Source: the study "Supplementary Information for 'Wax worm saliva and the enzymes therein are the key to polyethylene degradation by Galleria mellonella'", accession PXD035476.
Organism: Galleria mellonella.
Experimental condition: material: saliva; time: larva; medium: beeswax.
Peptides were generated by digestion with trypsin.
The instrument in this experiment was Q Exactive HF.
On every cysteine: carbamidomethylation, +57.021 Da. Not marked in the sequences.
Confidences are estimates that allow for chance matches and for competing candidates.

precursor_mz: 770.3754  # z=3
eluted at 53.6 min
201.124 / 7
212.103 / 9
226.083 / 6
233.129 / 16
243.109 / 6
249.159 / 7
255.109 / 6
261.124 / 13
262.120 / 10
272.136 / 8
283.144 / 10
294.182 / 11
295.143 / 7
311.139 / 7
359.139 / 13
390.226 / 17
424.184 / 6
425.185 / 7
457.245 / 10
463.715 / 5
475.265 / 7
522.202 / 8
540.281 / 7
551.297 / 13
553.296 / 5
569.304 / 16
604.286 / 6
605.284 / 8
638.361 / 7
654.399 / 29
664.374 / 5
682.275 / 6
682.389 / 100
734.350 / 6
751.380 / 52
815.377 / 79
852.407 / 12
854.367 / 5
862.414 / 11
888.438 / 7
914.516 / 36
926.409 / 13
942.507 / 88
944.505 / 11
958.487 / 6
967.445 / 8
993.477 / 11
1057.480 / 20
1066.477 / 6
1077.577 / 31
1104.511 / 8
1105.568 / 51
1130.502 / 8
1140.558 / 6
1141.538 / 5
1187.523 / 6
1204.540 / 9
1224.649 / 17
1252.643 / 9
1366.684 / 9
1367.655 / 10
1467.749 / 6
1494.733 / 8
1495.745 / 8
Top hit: DRPVTLPYYFNQPNM(+15.99)YFK
Probability: 0.99
Modified residues: oxidation on M15
Chemical formula: C109H153N25O29S
Error: +2.5 ppm
Matched intensity: 82%
Bond coverage: 12 of 17
Protein match: Arylphorin (LOC113516268, Q24995)
Measured neutral mass: 2308.104 Da
Labelled peaks: {"b6": 682.389, "b8": 942.507, "y6": 815.377, "y6-CH4SO": 751.380, "b9": 1105.568, "a8": 914.516, "a9": 1077.577, "a6": 654.399, "y8": 1057.480, "a10": 1224.649, "b7²⁺": 390.226, "internal PY-CO": 233.129, "b5": 569.304, "y7-NH3": 926.409, "internal PY": 261.124, "b5-H2O": 551.297, "internal PNM(+15.99)": 359.139, "y8-CH4SO": 993.477, "y2": 294.182, "y3": 457.245, "internal YF-CO": 283.144, "internal FN": 262.120, "b11": 1366.684, "b10": 1252.643, "internal PN": 212.103, "y9": 1204.540, "b12 isotope": 1495.745, "internal PNM(+15.99)Y": 522.202, "b2": 272.136, "b12": 1494.733, "internal VT": 201.124, "internal YFN": 425.185, "internal YF": 311.139, "y4-CH4SO": 540.281, "internal PYY": 424.184, "b2-NH3": 255.109, "internal NQ": 243.109, "y9-NH3": 1187.523, "y4": 604.286, "b6-H2O": 664.374}